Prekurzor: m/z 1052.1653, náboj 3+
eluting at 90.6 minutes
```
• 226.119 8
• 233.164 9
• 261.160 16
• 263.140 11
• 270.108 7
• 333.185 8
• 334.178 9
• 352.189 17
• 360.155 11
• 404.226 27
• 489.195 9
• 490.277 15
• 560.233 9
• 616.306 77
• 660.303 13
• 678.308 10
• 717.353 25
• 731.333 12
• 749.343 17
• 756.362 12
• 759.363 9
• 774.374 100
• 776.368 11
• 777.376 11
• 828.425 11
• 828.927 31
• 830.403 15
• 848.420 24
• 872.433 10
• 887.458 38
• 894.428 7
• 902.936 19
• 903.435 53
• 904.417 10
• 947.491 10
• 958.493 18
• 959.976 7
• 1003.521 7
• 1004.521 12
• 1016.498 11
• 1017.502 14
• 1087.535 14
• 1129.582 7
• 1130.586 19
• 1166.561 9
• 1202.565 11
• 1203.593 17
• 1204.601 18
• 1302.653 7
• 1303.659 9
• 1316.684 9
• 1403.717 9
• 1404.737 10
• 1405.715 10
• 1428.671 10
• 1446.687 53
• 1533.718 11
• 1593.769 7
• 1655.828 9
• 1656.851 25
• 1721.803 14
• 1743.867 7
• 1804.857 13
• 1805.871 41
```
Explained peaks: y3+ 333.185, y4+ 404.226, y6+ 616.306, y7+ 717.353, y8+ 774.374, y9+ 887.458, y10+ 958.493, y11+ 1087.535, y12+ 1202.565, y14+ 1446.687, y15+ 1533.718, y17+ 1721.803, y25++ 1203.593, b7+ 678.308, b8+ 749.343, b9+ 848.420, b10+ 947.491, b11+ 1004.521, b20+ 1805.871, y8-H2O+ 756.362, y14-H2O+ 1428.671, b3-H2O+ 226.119, b7-H2O+ 660.303, b8-H2O+ 731.333, b9-H2O+ 830.403, PFD internal 360.155, PFDE internal 489.195, PFDEA internal 560.233
Ranking: {"ATAESFAAVVGGADSVSTSPFDEALGTPDASAR": 0.99}
Mods: none | Molecular formula: C134H208N36O52 | Monoisotopic mass: 3153.4738 Da | Error: +0.1 ppm | Intensity explained: 57% | Bond coverage: 18 of 32 | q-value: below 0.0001 | Source protein: Methylmalonyl-CoA mutase, beta subunit (mutA, Q1DA38) | Residues: 324-356 | Protein's organism: Myxococcus xanthus | Observed mass: 3153.474 Da | Stretches of unproven order: A1-A7, G12-V16, S17-T18, P28-D29, S31-R33

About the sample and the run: The biological source of the sample is Myxococcus xanthus DK 1622. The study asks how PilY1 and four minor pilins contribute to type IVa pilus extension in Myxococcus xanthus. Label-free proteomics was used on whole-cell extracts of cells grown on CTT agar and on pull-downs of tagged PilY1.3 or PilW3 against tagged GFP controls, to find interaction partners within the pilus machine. Cleaved with trypsin. Analysis was carried out on Q Exactive.